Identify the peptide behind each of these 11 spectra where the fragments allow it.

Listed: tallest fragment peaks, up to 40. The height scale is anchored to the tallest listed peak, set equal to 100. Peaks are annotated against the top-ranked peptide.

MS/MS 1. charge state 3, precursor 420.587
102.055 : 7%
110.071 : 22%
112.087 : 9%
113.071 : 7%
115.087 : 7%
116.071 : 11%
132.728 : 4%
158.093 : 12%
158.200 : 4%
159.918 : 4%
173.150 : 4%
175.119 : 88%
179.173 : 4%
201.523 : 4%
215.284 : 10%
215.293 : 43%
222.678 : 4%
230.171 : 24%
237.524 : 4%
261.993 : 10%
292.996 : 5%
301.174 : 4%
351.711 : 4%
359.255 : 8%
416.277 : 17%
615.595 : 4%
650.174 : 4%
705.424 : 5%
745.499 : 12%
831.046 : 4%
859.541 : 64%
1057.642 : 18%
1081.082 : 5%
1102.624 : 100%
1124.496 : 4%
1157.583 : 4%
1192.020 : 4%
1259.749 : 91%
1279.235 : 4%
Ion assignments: no assignments
Sequence: not identified

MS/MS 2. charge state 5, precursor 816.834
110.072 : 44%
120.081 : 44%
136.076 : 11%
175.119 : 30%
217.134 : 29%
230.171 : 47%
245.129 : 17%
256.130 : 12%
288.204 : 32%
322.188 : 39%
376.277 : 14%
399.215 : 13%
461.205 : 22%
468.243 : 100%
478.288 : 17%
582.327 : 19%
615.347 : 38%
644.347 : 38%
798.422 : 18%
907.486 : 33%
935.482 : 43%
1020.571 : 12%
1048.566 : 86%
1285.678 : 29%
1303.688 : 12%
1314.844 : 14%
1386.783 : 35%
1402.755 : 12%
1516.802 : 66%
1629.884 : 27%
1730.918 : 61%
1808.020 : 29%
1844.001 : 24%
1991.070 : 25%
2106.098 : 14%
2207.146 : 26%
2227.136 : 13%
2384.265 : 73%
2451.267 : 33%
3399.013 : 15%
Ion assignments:
175.12 y_1 +R
288.20 y_2 +I
1386.78 y_10
1730.92 y_13 +SQE
1844.00 y_14 +L
1991.07 y_15 +F
2106.10 y_16 +D
2207.15 y_17 +T
2451.27 y_19 +PF
644.35 b_4
798.42 b_6 +PG
935.48 b_7 +H
468.24 b_7²⁺
1048.57 b_8 +I
1303.69 b_11 +PGT
1402.76 b_12 +V
1516.80 b_13 +N
1629.88 b_14 +I
1285.68 b_11-H2O
907.49 a_7
1020.57 a_8
217.13 int. PF-CO
245.13 int. PF
256.13 int. PGT
461.21 int. PFTD
582.33 int. PGTVNI
110.07 immonium H
120.08 immonium F
230.17 whole tag
Sequence: (tmt)-DGIEPGHIPGTVNIPFTDFLSQEGLEK(tmt)SPEEIR
How sure: 99%
Modifications: a TMT 6/10/11-plex tag on the N-terminus and a TMT 6/10/11-plex tag on K27
Cleavages seen: 16 of 32
Protein: 3-mercaptopyruvate sulfurtransferase (MPST, P25325)

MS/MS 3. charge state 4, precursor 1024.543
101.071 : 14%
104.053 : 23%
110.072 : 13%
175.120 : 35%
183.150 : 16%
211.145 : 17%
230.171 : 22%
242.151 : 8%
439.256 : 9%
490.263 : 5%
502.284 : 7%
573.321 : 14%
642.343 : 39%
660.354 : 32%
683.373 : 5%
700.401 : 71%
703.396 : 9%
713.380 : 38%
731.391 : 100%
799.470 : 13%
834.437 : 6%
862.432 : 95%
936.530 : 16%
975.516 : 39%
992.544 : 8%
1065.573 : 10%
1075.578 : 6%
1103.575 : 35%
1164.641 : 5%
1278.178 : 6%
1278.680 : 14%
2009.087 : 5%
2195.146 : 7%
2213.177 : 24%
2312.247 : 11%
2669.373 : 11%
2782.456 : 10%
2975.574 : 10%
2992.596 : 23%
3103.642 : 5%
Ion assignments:
175.12 y_1 +R
490.26 y_4 +SLD
700.40 y_6 +PL
799.47 y_7 +V
936.53 y_8 +H
1065.57 y_9 +E
1164.64 y_10 +V
1278.68 y_11 +N
2009.09 y_15
2213.18 y_17 +GF
2312.25 y_18 +V
2669.37 y_21 +DNQ
2782.46 y_22 +L
2992.60 y_24 +PL
502.28 b_4
573.32 b_5 +A
660.35 b_6 +S
731.39 b_7 +A
862.43 b_8 +M
975.52 b_9 +L
1103.58 b_10 +Q
683.37 y_6-NH3
2975.57 y_24-NH3
3103.64 y_25-NH3
642.34 b_6-H2O
713.38 b_7-H2O
703.40 a_7
834.44 a_8
1075.58 a_10
183.15 int. PL-CO
211.15 int. PL
242.15 int. LQ
439.26 int. PLLD
101.07 immonium Q
104.05 immonium M
110.07 immonium H
230.17 whole tag
Sequence: (tmt)-AGGSASAMLQPLLDNQVGFK(tmt)NMQNVEHVPLSLDR
How sure: 99%
Modifications: a TMT 6/10/11-plex tag on the N-terminus and a TMT 6/10/11-plex tag on K20
Cleavages seen: 20 of 33
Protein: Proteasome subunit beta type-1 (PSMB1, P20618)

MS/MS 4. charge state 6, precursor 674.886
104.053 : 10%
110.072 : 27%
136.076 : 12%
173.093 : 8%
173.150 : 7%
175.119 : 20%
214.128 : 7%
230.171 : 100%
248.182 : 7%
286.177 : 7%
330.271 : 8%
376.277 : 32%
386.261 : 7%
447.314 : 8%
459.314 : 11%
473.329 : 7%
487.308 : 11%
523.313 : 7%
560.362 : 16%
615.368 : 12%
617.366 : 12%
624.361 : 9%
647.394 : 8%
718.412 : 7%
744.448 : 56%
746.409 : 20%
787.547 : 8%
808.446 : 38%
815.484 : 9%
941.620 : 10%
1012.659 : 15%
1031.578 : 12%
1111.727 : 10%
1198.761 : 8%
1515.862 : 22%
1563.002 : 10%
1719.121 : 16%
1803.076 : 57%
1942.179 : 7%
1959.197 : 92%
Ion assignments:
175.12 y_1 +R
1515.86 y_11
787.55 b_3 +(tmt)-ISK(tmt)
941.62 b_5 +PG
1012.66 b_6 +A
1111.73 b_7 +V
1198.76 b_8 +S
110.07 immonium H
230.17 whole tag
Sequence: (tmt)-ISK(tmt)PGAVSTPVK(tmt)HADDHTPK(tmt)TVEEVTVER
How sure: 90%
Modifications: a TMT 6/10/11-plex tag on the N-terminus, a TMT 6/10/11-plex tag on K3, a TMT 6/10/11-plex tag on K12 and a TMT 6/10/11-plex tag on K20
Cleavages seen: 7 of 28
Protein: Tight junction protein 1 (TJP1, Q07157)

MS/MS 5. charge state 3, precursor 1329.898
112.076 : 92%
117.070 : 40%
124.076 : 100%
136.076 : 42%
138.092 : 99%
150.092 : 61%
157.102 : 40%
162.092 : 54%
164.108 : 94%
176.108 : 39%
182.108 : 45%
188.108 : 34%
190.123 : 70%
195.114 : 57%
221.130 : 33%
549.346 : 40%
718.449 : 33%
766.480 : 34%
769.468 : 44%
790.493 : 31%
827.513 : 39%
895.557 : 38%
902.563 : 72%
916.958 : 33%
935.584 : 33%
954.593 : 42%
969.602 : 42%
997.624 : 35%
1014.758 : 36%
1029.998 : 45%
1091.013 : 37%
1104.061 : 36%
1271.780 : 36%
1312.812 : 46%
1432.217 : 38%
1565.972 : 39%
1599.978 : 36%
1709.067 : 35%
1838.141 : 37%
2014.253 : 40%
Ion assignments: no assignments
Sequence: no confident match

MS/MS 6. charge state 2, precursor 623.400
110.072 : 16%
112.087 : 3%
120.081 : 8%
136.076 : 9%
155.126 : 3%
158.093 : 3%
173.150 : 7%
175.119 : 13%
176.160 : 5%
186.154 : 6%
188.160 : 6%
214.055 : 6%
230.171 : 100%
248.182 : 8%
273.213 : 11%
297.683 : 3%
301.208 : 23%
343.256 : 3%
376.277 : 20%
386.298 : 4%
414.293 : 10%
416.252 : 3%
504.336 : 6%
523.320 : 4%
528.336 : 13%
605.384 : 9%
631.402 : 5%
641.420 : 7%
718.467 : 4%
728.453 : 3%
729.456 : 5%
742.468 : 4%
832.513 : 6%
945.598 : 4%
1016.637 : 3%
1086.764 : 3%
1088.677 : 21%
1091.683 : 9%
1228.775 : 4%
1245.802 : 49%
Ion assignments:
376.28 y_1 +K(tmt)
504.34 y_2 +Q
605.38 y_3 +T
718.47 y_4 +L
832.51 y_5 +N
945.60 y_6 +I
301.21 b_1 +(tmt)-A
414.29 b_2 +I
528.34 b_3 +N
641.42 b_4 +L
742.47 b_5 +T
273.21 a_1
386.30 a_2
1245.80 parent
230.17 whole tag
Sequence: (tmt)-AINLTQK(tmt)
How sure: 95%
Modifications: a TMT 6/10/11-plex tag on the N-terminus and a TMT 6/10/11-plex tag on K7
Cleavages seen: 6 of 6
Protein: eIF-2-alpha kinase GCN2 (EIF2AK4, Q9P2K8)

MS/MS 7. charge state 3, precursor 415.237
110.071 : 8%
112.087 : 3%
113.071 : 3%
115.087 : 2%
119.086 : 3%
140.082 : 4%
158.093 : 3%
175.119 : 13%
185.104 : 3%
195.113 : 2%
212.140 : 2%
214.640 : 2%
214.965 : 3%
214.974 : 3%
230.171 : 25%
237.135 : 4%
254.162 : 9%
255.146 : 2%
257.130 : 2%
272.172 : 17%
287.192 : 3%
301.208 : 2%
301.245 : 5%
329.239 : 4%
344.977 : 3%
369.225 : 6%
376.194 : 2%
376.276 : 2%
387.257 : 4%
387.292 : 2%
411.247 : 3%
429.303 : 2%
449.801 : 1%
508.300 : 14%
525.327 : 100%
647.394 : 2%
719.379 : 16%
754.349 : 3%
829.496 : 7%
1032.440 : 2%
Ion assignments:
175.12 y_1 +R
272.17 y_2 +P
214.64 y_3²⁺ +R
525.33 y_4 +P
329.24 b_1 +(tmt)-V
719.38 b_5
158.09 y_1-NH3
254.16 y_2-H2O
255.15 y_2-NH3
411.25 y_3-NH3
508.30 y_4-NH3
301.25 a_1
112.09 immonium R-NH3
230.17 whole tag
Sequence: (tmt)-VSSTDPRPR
How sure: 90%
Modifications: a TMT 6/10/11-plex tag on the N-terminus
Cleavages seen: 5 of 8
Protein: Rho guanine nucleotide exchange factor 18 (ARHGEF18, Q6ZSZ5)

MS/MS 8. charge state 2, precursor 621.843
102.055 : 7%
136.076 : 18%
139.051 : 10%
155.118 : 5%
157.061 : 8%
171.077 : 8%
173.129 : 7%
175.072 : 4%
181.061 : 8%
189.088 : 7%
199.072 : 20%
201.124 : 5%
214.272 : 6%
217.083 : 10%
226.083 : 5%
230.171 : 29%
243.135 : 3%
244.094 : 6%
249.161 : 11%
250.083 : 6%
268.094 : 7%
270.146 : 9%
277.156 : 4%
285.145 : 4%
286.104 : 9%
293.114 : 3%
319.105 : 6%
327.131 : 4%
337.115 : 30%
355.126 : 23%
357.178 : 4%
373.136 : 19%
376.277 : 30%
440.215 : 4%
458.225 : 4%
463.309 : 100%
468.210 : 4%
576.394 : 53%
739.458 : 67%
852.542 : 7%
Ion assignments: no assignments
Sequence: no reliable match

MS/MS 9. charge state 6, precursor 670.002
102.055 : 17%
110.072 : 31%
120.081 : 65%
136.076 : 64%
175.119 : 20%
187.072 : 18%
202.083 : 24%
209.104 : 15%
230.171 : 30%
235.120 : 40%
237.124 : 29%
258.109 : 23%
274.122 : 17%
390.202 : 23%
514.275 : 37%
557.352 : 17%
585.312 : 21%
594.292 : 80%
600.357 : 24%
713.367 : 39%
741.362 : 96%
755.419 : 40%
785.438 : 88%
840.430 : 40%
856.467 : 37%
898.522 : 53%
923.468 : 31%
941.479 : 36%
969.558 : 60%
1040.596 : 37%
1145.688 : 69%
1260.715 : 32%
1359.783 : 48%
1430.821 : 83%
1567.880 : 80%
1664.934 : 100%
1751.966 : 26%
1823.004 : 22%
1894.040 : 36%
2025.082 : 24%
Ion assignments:
175.12 y_1 +R
1145.69 y_8
1260.72 y_9 +D
1359.78 y_10 +V
1430.82 y_11 +A
1567.88 y_12 +H
1664.93 y_13 +P
1751.97 y_14 +S
1823.00 y_15 +A
1894.04 y_16 +A
2025.08 y_17 +M
390.20 b_1 +(tmt)-C(cam)
594.29 b_3 +FG
741.36 b_4 +F
840.43 b_5 +V
941.48 b_6 +T
923.47 b_6-H2O
713.37 a_4
187.07 int. AD
202.08 int. SN
209.10 int. HA
235.12 int. PH
258.11 int. ADA
274.12 int. AAM
102.06 immonium E
110.07 immonium H
120.08 immonium F
136.08 immonium Y
230.17 whole tag
Sequence: (tmt)-C(cam)FGFVTYSNVEEADAAMAASPHAVDGNTVELK(tmt)R
How sure: 99%
Modifications: a TMT 6/10/11-plex tag on the N-terminus, carbamidomethylation on C1 and a TMT 6/10/11-plex tag on K32
Cleavages seen: 16 of 32
Protein: Heterogeneous nuclear ribonucleoprotein A0 (HNRNPA0, Q13151)

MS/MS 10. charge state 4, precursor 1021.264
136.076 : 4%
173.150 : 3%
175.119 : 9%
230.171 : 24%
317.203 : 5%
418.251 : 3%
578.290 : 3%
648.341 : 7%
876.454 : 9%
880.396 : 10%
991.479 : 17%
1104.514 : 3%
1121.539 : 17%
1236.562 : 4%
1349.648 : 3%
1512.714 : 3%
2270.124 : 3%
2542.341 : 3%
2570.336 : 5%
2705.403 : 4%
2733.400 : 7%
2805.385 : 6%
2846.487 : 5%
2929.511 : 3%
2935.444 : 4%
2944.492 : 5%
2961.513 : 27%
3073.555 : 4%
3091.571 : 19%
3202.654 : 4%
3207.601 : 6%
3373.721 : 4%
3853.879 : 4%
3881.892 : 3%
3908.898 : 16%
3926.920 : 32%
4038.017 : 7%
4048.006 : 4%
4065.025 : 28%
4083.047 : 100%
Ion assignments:
175.12 y_1 +R
578.29 y_5
880.40 y_8 +GNM
1121.54 y_10 +QI
1236.56 y_11 +D
1349.65 y_12 +L
1512.71 y_13 +Y
3091.57 y_23
317.20 b_1 +(tmt)-S
418.25 b_2 +T
648.34 b_4 +TE
876.45 b_6 +LD
991.48 b_7 +D
2570.34 b_17
2733.40 b_18 +Y
2846.49 b_19 +L
2961.51 b_20 +D
3202.65 b_22 +QI
3373.72 b_24 +GN
1104.51 y_10-NH3
3073.56 y_23-H2O
2944.49 b_20-NH3
2542.34 a_17
2705.40 a_18
136.08 immonium Y
230.17 whole tag
Sequence: (tmt)-STTELDDYSTNK(tmt)NGNNK(tmt)YLDQIGNMTSSQR
How sure: 90%
Modifications: a TMT 6/10/11-plex tag on the N-terminus, a TMT 6/10/11-plex tag on K12 and a TMT 6/10/11-plex tag on K17
Cleavages seen: 13 of 29
Protein: LIM domain only protein 7 (LMO7, Q8WWI1)

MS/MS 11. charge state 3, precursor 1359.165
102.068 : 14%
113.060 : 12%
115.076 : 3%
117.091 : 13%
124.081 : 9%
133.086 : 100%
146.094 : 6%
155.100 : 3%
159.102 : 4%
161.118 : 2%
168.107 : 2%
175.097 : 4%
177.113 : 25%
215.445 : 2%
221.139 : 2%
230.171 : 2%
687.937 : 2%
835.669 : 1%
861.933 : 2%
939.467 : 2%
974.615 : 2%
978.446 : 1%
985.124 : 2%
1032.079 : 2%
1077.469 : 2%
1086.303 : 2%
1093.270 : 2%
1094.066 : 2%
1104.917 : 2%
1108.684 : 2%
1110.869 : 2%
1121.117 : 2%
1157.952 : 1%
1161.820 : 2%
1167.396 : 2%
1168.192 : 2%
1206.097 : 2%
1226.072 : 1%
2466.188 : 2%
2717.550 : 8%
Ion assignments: no assignments
Sequence: not identified

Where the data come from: The sample was sourced from Homo sapiens. Proteins were cut into peptides with trypsin. These spectra were measured on Q Exactive HF-X. Peaks come from MaxQuant's processed lists, in which most multiply charged fragments are given as 1+.